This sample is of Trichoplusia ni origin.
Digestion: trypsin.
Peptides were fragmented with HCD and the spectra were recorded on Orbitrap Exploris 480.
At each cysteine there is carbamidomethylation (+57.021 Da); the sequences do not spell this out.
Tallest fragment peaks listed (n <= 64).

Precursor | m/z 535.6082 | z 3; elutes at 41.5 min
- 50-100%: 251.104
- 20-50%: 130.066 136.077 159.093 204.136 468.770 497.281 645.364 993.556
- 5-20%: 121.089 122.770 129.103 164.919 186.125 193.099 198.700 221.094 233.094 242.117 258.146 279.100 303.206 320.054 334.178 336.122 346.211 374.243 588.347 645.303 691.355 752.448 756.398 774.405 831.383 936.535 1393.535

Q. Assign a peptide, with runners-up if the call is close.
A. DYGYLGPSLQHAVGK
Est. probability: 99%

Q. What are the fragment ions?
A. a2 (251.104), imm. Y (136.077), y10 2+ (497.281), y10 (993.556), y9 2+ (468.770), y2 (204.136), int(YG-CO) (193.099), int(YG) (221.094), y1-H2O (129.103), b2 (279.100), b3 (336.122), y9 (936.535), y4 (374.243), y7 (752.448), y2-H2O (186.125), y3 (303.206), int(GYL) (334.178), int(GPS) (242.117)

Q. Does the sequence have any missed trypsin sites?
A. No missed cleavages.

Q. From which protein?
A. Transcription initiation factor TFIID subunit 6 (LOC113492730, A0A7E5VCY3), residues 456 to 470.

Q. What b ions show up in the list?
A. b2 and b3.

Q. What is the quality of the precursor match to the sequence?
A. The theoretical value, m/z 535.6071, yields a relative error of +2.1 ppm.